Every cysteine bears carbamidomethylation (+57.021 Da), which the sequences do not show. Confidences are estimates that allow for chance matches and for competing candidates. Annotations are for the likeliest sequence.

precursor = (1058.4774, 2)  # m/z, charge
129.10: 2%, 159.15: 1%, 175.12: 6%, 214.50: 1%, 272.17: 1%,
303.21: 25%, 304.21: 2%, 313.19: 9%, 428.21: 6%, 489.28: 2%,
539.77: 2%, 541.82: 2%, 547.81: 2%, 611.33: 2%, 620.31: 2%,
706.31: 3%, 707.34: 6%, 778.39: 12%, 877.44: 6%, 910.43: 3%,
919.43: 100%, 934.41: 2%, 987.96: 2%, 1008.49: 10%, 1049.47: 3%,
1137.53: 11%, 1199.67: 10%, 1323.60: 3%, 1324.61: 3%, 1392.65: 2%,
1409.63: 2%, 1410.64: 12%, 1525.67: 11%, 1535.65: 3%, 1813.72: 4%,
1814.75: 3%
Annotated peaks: y(1) = 175.12, y(2) = 303.21, y(4) = 489.28, y(5) = 620.31, y(6) = 707.34, y(7) = 778.39, y(8) = 877.44, y(9) = 1008.49, y(10) = 1137.53, y(11) = 1323.60, y(12) = 1410.64, y(13) = 1525.67, y(16)²⁺ = 919.43, b(6) = 706.31, b(12) = 1409.63, b(16) = 1813.72, y(12)-H2O = 1392.65, y(16)-H2O²⁺ = 910.43, parent-H2O²⁺ = 1049.47, int. PSK = 313.19, int. DPSK = 428.21, y(11) isotope = 1324.61
Peptide call: YDPSKDSWEMVASMADKR
Assignment confidence: high, 99%
Could also be: none in contention
PTMs: none
Formula: C90H138N24O31S2
Theoretical neutral mass: 2114.9401 Da
Bond coverage: 13 of 17
Protein match: Kelch-like protein 28 (KLHL28, Q9NXS3)
Position in protein: 452-469
Protein's organism: Homo sapiens
Observed mass: 2114.940 Da

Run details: Origin (species): Homo sapiens. The peptides result from digestion with trypsin. How were the ions fragmented? By HCD.